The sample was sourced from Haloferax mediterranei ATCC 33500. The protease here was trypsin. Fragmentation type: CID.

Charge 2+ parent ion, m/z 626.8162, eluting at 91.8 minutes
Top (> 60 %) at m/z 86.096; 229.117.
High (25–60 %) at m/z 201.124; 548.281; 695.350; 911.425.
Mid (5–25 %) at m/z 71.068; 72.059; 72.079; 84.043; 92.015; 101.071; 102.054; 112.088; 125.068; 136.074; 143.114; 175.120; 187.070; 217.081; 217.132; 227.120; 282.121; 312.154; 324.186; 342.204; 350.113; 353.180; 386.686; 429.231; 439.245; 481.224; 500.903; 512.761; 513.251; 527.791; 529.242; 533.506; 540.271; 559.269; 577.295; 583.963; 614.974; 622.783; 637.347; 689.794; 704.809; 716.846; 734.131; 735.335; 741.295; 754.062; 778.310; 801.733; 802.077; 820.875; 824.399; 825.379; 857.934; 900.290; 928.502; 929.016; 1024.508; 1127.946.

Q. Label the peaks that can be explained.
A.
ion	m/z
y_1+	175.120
y_4+	548.281
y_5+	695.350
y_6+	824.399
y_7+	911.425
y_8+	1024.508
y_8++	512.761
b_2+	229.117
b_3+	342.204
b_4+	429.231
b_3-H2O+	324.186
b_5-H2O+	540.271
a_2+	201.124
internal SE	217.081
immonium E-H2O	84.043
immonium L/I	86.096
immonium E	102.054
immonium R-NH3	112.088

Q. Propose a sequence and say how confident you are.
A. DLLSEFPEFR 99%

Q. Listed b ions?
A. b2, b3 and b4.

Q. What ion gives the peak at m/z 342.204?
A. Peak at m/z 342.204, assigned b_3+: the first 3 residues (DLL), charge 1+.